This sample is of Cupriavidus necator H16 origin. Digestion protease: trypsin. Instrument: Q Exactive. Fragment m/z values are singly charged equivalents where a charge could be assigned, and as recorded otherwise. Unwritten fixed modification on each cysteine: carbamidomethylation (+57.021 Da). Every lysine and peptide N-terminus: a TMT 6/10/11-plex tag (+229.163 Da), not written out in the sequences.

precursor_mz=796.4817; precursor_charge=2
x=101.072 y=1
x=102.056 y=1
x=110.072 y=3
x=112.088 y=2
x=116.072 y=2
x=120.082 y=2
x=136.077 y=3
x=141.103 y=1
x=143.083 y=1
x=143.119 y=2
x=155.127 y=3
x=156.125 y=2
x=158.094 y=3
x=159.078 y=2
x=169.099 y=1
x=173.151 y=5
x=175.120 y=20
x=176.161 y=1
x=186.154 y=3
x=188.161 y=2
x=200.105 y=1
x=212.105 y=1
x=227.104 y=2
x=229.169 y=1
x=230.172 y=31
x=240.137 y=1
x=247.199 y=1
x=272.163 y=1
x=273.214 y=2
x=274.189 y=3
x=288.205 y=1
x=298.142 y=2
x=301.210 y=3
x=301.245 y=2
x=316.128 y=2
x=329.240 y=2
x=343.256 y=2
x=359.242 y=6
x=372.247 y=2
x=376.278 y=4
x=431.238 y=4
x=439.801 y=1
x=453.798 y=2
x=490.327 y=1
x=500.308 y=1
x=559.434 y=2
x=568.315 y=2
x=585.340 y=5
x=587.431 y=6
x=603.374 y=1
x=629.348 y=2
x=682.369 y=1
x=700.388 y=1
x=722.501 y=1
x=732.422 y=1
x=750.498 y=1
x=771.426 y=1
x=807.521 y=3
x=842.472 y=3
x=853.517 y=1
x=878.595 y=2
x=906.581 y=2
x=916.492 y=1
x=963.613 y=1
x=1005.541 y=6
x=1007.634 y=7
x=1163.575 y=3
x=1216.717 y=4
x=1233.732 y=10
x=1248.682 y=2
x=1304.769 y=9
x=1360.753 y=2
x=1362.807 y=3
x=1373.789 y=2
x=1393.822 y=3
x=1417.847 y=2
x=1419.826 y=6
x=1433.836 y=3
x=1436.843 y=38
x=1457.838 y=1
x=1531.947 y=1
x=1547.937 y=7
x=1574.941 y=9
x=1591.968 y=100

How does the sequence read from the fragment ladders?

Precursor record: m/z 796.4817 | charge 2+ | neutral mass 1590.949 Da.

y-ion series, C-terminus onward, starting at 19.018 (water plus a proton):
y1 175.120: +156.102 = R
y2 288.205: +113.085 = L/I
y3 359.242: +71.037 = A
y5 585.340: +226.098 = a gap that could be E + P
y? 842.472: +257.132 = a gap that could be A + W, or R + T
y? 1005.541: +163.069 = Y
Final y -> MH+: 586.42 = K(+229.16) with the terminal +229.16

From a start of one proton (1.007), the b ions read from the N-terminal end:
b1 587.431: +586.424 = K(+229.16) with the terminal +229.16
b2 750.498: +163.067 = Y
b3 807.521: +57.023 = G
b4 906.581: +99.060 = V
b5 1007.634: +101.053 = T
b7 1233.732: +226.098 = a gap that could be E + P
b8 1304.769: +71.037 = A
b9 1417.847: +113.078 = L/I
From the last b ion to the whole peptide (MH+, less water): 156.10 = R

So far the sequence reads KYGVT<gap 226.098>ALR, with masses in place of the unread parts. Mass does not tell L from I, so L stands for either.

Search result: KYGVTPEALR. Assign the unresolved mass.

226.098: PE, 226.095 by calculation
Calculated mass 1590.950 Da; observed 1590.949 Da.

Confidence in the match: 99%
Peak assignments: 102.06 immonium E; 112.09 immonium R-NH3; 136.08 immonium Y; 158.09 y1-NH3; 175.12 y1; 230.17 tag ion; 288.21 y2; 298.14 int PEA; 359.24 y3; 559.43 a1; 568.32 y5-NH3; 585.34 y5; 587.43 b1; 722.50 a2; 750.50 b2; 807.52 b3; 842.47 y8; 878.60 a4; 906.58 b4; 1005.54 y9; 1007.63 b5; 1216.72 b7-NH3; 1233.73 b7; 1304.77 b8; 1417.85 b9; 1591.97 precursor